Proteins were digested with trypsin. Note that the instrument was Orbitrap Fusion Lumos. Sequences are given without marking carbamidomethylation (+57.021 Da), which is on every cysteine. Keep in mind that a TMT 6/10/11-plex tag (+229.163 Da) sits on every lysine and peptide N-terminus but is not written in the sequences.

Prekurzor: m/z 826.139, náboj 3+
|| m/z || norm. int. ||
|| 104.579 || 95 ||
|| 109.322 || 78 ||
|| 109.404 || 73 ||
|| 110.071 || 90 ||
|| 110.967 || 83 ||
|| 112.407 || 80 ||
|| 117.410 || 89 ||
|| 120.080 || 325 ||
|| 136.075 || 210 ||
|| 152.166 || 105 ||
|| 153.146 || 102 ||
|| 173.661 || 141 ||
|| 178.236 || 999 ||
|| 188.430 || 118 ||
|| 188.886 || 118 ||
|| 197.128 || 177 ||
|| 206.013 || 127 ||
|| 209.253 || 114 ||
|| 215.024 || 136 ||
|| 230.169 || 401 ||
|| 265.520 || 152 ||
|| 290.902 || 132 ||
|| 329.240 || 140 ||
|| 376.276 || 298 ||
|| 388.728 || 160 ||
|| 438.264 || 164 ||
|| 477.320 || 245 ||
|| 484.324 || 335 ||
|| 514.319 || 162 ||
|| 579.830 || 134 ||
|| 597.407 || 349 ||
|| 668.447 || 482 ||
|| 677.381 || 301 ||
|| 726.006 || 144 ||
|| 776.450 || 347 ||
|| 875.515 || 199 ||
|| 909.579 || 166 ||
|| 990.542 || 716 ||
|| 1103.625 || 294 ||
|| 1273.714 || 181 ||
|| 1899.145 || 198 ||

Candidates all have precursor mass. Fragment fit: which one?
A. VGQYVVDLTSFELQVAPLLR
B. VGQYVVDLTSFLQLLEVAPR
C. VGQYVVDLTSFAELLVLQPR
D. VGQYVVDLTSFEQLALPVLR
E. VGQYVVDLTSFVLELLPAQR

The answer is D. Totals of matched b and y ions: 9 for A, 7 for B, 7 for C, 11 for D and 7 for E.

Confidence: high
Annotated peaks: 120.080 [F immonium] | 136.075 [Y immonium] | 197.128 [internal PV] | 230.169 [cleaved tag] | 329.240 [b_1+] | 484.324 [y_4+] | 514.319 [b_3+] | 597.407 [y_5+] | 668.447 [y_6+] | 677.381 [b_4+] | 776.450 [b_5+] | 875.515 [b_6+] | 909.579 [y_8+] | 990.542 [b_7+] | 1103.625 [b_8+] | 1273.714 [b_10-H2O+]